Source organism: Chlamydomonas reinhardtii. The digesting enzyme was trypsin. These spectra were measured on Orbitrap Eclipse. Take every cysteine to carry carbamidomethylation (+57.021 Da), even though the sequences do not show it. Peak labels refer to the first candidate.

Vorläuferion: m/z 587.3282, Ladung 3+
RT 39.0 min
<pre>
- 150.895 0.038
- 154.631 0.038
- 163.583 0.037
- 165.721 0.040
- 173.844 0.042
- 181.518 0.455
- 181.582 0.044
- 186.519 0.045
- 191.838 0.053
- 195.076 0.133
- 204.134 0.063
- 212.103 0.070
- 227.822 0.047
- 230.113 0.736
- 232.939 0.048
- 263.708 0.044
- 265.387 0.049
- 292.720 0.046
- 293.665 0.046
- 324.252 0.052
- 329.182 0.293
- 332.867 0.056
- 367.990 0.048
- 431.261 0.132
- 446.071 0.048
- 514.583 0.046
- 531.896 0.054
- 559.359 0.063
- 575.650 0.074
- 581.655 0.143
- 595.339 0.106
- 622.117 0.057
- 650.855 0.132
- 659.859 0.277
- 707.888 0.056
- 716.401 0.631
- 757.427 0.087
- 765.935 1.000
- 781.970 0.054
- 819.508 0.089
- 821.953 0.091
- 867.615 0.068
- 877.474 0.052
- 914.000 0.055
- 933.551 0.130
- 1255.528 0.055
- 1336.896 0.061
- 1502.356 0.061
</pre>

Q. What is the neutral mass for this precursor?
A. (m/z − 1.00728) × 3 = 1758.963 Da.

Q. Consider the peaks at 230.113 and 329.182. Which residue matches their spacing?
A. With a residue mass of 99.068, valine (V) matches the gap of 99.069.

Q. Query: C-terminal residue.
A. Lysine, K.

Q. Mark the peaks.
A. 204.13 = y2 | 212.10 = b2-H2O | 230.11 = b2 | 329.18 = b3 | 431.26 = y5 | 559.36 = y6 | 581.66 = parent-NH3+++ | 595.34 = y11++ | 650.86 = y12-H2O++ | 659.86 = y12++ | 707.89 = y13-NH3++ | 716.40 = y13++ | 757.43 = y14-NH3++ | 765.94 = y14++ | 819.51 = y8 | 933.55 = y9

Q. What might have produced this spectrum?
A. TQVLEQQNFLKGGLGK
Certainty: confident

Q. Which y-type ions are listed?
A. y2, y5, y6, y8, y9, y11, y12, y13 and y14.